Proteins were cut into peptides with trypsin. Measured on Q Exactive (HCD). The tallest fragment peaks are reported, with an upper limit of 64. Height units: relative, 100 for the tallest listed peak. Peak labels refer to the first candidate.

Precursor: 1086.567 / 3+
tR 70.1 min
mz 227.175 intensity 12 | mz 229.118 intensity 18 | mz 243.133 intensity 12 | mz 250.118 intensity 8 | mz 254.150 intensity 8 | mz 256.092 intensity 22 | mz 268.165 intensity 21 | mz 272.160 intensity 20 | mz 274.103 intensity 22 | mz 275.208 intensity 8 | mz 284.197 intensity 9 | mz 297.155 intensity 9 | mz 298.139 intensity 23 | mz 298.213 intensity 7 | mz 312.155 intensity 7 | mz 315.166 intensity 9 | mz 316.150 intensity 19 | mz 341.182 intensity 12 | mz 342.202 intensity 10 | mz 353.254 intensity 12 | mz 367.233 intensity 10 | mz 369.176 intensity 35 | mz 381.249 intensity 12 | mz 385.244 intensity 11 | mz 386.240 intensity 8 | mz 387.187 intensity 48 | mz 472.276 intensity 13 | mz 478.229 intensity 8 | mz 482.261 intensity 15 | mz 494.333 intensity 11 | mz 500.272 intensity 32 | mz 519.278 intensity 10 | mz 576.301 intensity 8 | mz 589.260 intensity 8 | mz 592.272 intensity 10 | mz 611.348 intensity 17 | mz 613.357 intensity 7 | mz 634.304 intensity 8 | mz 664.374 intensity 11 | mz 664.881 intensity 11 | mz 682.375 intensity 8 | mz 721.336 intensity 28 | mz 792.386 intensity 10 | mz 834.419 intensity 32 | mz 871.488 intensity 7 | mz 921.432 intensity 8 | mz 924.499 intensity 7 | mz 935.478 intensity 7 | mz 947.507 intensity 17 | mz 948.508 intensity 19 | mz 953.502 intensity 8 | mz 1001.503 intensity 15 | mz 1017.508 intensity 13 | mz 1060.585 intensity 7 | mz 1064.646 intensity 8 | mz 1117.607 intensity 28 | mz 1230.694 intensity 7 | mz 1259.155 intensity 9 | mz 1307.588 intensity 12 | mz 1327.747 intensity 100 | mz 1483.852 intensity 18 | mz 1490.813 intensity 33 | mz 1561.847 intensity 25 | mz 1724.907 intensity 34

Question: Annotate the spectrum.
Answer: 275.208 y2 +KK | 519.278 y4 +DE | 634.304 y5 +D | 721.336 y6 +S | 834.419 y7 +L | 947.507 y8 +I | 1060.585 y9 +L | 1117.607 y10 +G | 1230.694 y11 +L | 1327.747 y12 +P | 664.374 y12^2+ | 1490.813 y13 +Y | 1561.847 y14 +A | 1724.907 y15 +Y | 229.118 b2 +LD | 316.150 b3 +S | 387.187 b4 +A | 500.272 b5 +L | 613.357 b6 +L | 386.240 y3-H2O | 298.139 b3-H2O | 369.176 b4-H2O | 482.261 b5-H2O | 924.499 b9-H2O | 472.276 a5 | 227.175 internal LL | 243.133 internal LE | 254.150 internal SAL-H2O | 256.092 internal DSA-H2O | 268.165 internal PLG | 272.160 internal SAL | 274.103 internal DSA | 284.197 internal LGL | 297.155 internal SLN-H2O | 298.213 internal ALL | 315.166 internal SLN | 381.249 internal PLGL | 385.244 internal SALL | 478.229 internal SLNY | 494.333 internal PLGLI | 664.881 y12^2+ M+1 | 948.508 y8 M+1

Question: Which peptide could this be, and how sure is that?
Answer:
* LDSALLESLNYSNIYAYPLGLILSDDEKK - 0.99